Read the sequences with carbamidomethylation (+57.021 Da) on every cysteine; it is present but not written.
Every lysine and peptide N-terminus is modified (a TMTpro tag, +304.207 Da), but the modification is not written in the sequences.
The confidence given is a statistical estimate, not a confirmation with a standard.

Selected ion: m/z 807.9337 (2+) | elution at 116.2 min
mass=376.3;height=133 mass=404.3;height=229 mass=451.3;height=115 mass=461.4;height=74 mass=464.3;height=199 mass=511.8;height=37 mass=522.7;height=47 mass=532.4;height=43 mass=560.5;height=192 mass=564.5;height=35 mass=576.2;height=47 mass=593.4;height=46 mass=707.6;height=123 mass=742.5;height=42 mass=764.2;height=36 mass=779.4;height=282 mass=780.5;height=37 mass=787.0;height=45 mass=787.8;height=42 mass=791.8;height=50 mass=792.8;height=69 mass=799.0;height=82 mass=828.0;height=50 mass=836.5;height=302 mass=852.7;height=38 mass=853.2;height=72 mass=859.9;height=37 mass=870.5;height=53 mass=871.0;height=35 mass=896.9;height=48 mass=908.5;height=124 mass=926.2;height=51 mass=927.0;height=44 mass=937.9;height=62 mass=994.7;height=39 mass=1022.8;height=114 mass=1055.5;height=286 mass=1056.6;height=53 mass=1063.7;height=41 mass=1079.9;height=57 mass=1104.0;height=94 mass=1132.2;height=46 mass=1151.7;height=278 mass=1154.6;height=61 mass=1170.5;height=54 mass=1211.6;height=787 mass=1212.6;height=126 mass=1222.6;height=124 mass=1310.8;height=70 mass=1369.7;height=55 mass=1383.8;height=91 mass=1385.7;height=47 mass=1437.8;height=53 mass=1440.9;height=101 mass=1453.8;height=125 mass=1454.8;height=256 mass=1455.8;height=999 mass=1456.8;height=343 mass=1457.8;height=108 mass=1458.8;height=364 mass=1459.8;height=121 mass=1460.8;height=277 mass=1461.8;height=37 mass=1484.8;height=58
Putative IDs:
  VGVFEWEAFAR - 99%
Modified residues: only the fixed ones; Precursor error: +0.1 ppm; Explained intensity: 46%; Bond coverage: 10 of 10; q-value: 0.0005; Species: Mus musculus; Neutral mass: 1613.853 Da
Matched peaks:
y4+	464.3
y5+	593.4
y6+	779.4
y7+	908.5
y8+	1055.5
y9+	1154.6
y10+	1211.6
b1+	404.3
b2+	461.4
b3+	560.5
b4+	707.6
b5+	836.5
b7+	1151.7
b8+	1222.6
b9+	1369.7
b10+	1440.9
a3+	532.4
a6+	994.7
y3-NH3+ or a1+	376.3
p-H2O++	799.0
y6+ isotope	780.5
y8+ isotope	1056.6
y10+ isotope	1212.6

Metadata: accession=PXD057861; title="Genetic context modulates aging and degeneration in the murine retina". Organism(s): Mus musculus. Conditions of this sample: material: retina; mixed conditions: nine mouse strains at 4, 12 and 18 months, both sexes, plus pooled carrier channel. Digestion: trypsin. Precursors were fragmented using CID; instrument: Orbitrap Eclipse. Expect fragment mass errors of up to 0.5 m/z.